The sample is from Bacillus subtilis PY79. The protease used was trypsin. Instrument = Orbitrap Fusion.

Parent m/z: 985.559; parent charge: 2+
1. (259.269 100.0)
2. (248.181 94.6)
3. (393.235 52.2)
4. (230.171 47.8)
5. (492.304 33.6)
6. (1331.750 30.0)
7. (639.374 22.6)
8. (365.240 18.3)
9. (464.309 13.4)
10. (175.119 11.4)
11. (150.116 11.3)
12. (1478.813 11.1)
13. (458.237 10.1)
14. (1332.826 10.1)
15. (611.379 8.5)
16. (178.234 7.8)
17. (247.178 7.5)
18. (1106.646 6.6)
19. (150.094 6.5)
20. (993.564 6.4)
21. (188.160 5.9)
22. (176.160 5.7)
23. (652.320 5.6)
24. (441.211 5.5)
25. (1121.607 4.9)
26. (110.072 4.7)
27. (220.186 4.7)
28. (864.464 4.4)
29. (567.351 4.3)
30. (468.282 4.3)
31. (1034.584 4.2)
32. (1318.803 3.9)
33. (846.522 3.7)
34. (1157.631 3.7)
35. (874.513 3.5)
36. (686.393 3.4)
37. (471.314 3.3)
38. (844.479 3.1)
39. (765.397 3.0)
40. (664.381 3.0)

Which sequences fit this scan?
[TMT6plex]-YVFPLSGLVIGHPADR
Estimated probability: 99%

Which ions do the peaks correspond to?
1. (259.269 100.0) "?"
2. (248.181 94.6) "?"
3. (393.235 52.2) "b1"
4. (230.171 47.8) "tag ion"
5. (492.304 33.6) "b2"
6. (1331.750 30.0) "y13"
7. (639.374 22.6) "b3"
8. (365.240 18.3) "a1"
9. (464.309 13.4) "a2"
10. (175.119 11.4) "y1"
11. (150.116 11.3) "?"
12. (1478.813 11.1) "y14"
13. (458.237 10.1) "y4"
14. (1332.826 10.1) "?"
15. (611.379 8.5) "a3"
16. (178.234 7.8) "?"
17. (247.178 7.5) "?"
18. (1106.646 6.6) "b8"
19. (150.094 6.5) "?"
20. (993.564 6.4) "b7"
21. (188.160 5.9) "?"
22. (176.160 5.7) "?"
23. (652.320 5.6) "y6"
24. (441.211 5.5) "y4-NH3"
25. (1121.607 4.9) "y11"
26. (110.072 4.7) "immonium H"
27. (220.186 4.7) "?"
28. (864.464 4.4) "y8"
29. (567.351 4.3) "internal-PLSGLV"
30. (468.282 4.3) "internal-PLSGL"
31. (1034.584 4.2) "y10"
32. (1318.803 3.9) "b10"
33. (846.522 3.7) "?"
34. (1157.631 3.7) "?"
35. (874.513 3.5) "?"
36. (686.393 3.4) "?"
37. (471.314 3.3) "?"
38. (844.479 3.1) "?"
39. (765.397 3.0) "y7"
40. (664.381 3.0) "?"

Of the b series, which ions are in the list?
b1, b2, b3, b7, b8 and b10.

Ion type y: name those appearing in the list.
y1, y4, y6, y7, y8, y10, y11, y13 and y14.

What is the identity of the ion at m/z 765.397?
At m/z 765.397 the ion is y7, which denotes the last 7 residues (IGHPADR), charge 1+.